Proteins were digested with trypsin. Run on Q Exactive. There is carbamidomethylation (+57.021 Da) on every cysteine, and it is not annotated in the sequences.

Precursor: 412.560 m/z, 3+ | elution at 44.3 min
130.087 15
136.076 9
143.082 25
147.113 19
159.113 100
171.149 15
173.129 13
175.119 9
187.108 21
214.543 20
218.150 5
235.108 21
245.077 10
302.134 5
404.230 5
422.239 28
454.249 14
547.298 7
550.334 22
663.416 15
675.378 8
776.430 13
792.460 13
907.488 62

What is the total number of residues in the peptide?
12 amino acid residues.

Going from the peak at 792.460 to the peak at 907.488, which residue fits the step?
The difference is 115.028, which corresponds to aspartate (D), residue mass 115.027.

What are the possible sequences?
* AASVDEIKGFAK - 99%

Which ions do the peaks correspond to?
y(1) (147.113) | y(2) (218.150) | y(4) (422.239) | y(5) (550.334) | y(6) (663.416) | y(7) (792.460) | y(8) (907.488) | y(8) 2+ (454.249) | y(10) 2+ (547.298) | b(2) (143.082) | y(1)-NH3 (130.087) | y(4)-H2O (404.230) | internal SV-CO (159.113) | internal SV (187.108) | internal DE (245.077) | internal SVD (302.134)

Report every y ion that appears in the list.
y1, y2, y4, y5, y6, y7, y8 and y10.